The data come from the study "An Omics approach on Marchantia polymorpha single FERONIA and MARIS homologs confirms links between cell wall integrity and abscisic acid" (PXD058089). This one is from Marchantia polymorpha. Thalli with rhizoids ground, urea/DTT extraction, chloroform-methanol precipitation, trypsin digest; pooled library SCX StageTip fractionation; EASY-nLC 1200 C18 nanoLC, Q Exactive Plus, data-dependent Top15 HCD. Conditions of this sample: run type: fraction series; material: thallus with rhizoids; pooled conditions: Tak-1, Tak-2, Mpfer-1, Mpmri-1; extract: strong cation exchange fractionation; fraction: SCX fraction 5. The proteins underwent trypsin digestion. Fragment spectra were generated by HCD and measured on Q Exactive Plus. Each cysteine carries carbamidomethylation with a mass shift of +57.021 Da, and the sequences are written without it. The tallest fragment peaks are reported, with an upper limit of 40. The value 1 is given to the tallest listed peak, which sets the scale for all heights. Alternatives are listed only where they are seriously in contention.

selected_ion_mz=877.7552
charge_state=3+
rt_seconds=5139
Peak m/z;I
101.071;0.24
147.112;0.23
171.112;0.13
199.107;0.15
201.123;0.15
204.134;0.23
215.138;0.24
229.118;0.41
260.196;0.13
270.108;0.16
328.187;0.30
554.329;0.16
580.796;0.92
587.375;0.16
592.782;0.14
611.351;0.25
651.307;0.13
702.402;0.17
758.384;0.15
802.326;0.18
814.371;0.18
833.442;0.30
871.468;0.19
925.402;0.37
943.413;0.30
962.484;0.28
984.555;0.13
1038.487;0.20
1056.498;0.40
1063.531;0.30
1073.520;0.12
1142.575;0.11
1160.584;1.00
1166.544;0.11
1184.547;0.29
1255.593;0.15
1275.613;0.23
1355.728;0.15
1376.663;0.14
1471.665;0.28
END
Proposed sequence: ELDGVHYELQATDPTEMDLDVIK - 99%
Elemental formula: C114H179N27O42S | Calculated mass: 2630.2422 Da | Precursor mass error: +0.6 ppm | Share of listed intensity explained: 74% | Bond coverage: 15 of 22 | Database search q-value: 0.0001 | Observed mass: 2630.244 Da
Ions assigned: 147.112: y1 | 260.196: y2 | 587.375: y5 | 702.402: y6 | 833.442: y7 | 962.484: y8 | 1063.531: y9 | 1160.584: y10 | 580.796: y10(2+) | 1275.613: y11 | 1376.663: y12 | 651.307: b6 | 814.371: b7 | 943.413: b8 | 1056.498: b9 | 1184.547: b10 | 592.782: b10(2+) | 1255.593: b11 | 1471.665: b13 | 1142.575: y10-H2O | 925.402: b8-H2O | 1038.487: b9-H2O | 1166.544: b10-H2O | 215.138: a2 | 171.112: internal PT-CO | 199.107: internal PT | 101.071: imm(Q)
Probably co-isolated: DLVAGGGSLLLM(ox)GPPGVGK (2+, m/z 877.49): 204.134: y2 | 229.118: b2 | 328.187: b3 | 554.329: y6 | 611.351: y7 | 758.384: y8 | 871.468: y9 | 984.555: y10 | 1355.728: y15